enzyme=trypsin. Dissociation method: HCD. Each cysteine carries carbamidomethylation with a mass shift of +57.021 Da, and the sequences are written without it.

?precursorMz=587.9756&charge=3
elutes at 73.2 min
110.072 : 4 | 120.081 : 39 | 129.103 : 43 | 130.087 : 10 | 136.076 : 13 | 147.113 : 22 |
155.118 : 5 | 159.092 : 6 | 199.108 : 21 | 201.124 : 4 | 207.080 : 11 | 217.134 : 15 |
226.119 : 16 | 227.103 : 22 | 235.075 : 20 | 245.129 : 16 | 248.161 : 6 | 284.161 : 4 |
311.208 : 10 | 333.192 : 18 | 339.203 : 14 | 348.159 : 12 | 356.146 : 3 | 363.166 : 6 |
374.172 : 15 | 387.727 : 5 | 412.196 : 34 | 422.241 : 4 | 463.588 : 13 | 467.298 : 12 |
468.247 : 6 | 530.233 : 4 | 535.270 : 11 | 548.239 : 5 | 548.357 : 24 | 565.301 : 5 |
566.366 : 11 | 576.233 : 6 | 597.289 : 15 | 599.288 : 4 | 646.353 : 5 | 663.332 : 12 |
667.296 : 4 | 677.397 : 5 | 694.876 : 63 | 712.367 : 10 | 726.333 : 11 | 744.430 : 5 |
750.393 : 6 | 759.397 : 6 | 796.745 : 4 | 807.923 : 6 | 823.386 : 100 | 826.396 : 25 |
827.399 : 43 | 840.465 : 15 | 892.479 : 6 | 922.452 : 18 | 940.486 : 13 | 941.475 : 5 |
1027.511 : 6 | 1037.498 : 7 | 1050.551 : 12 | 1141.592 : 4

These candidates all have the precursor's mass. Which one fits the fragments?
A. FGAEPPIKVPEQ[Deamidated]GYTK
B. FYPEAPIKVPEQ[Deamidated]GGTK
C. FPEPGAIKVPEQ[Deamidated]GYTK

Answer: C
b and y ion matches: 13 for A, 3 for B and 18 for C.

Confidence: near certain
Matched peaks: 147.113 [y1+], 248.161 [y2+], 468.247 [y4+], 597.289 [y5+], 726.333 [y6+], 823.386 [y7+], 412.196 [y7++], 922.452 [y8+], 1050.551 [y9+], 646.353 [y12++], 694.876 [y13++], 463.588 [y13+++], 759.397 [y14++], 807.923 [y15++], 245.129 [b2+], 374.172 [b3+], 599.288 [b6+], 712.367 [b7+], 840.465 [b8+], 129.103 [y1-H2O+], 130.087 [y1-NH3+], 750.393 [y14-H2O++], 217.134 [a2+], 199.108 [int(PE-CO)], 226.119 [int(PGA)], 227.103 [int(PE)], 339.203 [int(PGAI)], 356.146 [int(PEQ[Deamidated])], 467.298 [int(PGAIK)], 565.301 [int(PEPGAI)], 566.366 [int(PGAIKV)], 576.233 [int(PEQ[Deamidated]GY)], 120.081 [Imm-F], 136.076 [Imm-Y]
Probably mixed in: M[Oxidation]SIYQAMWK, 2+, precursor 587.28. Ions: 235.075 [b2+], 333.192 [y2+], 348.159 [b3+], 535.270 [y4+], 663.332 [y5+], 826.396 [y6+]